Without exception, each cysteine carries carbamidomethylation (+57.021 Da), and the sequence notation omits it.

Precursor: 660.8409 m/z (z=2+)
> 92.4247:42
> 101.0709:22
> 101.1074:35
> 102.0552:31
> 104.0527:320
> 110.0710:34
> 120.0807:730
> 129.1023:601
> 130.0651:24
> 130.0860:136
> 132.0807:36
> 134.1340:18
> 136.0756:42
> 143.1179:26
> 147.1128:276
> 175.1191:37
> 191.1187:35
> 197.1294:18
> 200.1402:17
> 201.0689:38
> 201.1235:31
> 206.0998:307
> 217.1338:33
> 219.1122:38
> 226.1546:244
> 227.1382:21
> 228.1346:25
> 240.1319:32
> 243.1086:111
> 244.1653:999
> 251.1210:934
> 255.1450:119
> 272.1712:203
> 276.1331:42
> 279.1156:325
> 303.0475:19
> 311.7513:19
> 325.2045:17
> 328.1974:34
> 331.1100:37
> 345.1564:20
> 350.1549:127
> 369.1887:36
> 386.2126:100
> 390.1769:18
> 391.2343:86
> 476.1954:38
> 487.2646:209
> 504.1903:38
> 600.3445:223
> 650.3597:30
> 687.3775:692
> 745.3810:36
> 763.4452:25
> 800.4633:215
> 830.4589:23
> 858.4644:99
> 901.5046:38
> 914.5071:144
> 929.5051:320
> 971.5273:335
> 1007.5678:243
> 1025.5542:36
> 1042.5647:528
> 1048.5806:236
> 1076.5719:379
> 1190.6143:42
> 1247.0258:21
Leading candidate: MFAGNLSLTNPR
Confidence in the match: 0.99
Other possibilities: -
Modifications: none; Molecular formula: C57H93N17O17S; Precursor error: +1.2 ppm; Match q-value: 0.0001; Precursor neutral mass: 1319.667 Da; Residues the ladder does not order: M1-F2
Annotation: 251.12 (a(2)), 120.08 (Imm-F), 687.38 (y(6)), 1042.56 (y(10)), 971.53 (y(9)), 279.12 (b(2)), 104.05 (Imm-M), 600.34 (y(5)), 800.46 (y(7)), 487.26 (y(4)), 272.17 (y(2)), 914.51 (y(8)), 350.15 (b(3)), 255.15 (y(2)-NH3), 243.11 (internal-AGN), 386.21 (y(3)), 276.13 (internal-FAG), 504.19 (b(5)-NH3), 219.11 (internal-FA), 175.12 (y(1)), 369.19 (y(3)-NH3), 191.12 (internal-FA-CO), 201.12 (internal-LS), 228.13 (internal-NL), 390.18 (internal-FAGN), 200.14 (internal-NL-CO)

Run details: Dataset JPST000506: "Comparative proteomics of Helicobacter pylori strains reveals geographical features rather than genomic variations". The sample: organism: Helicobacter pylori. enzyme=trypsin.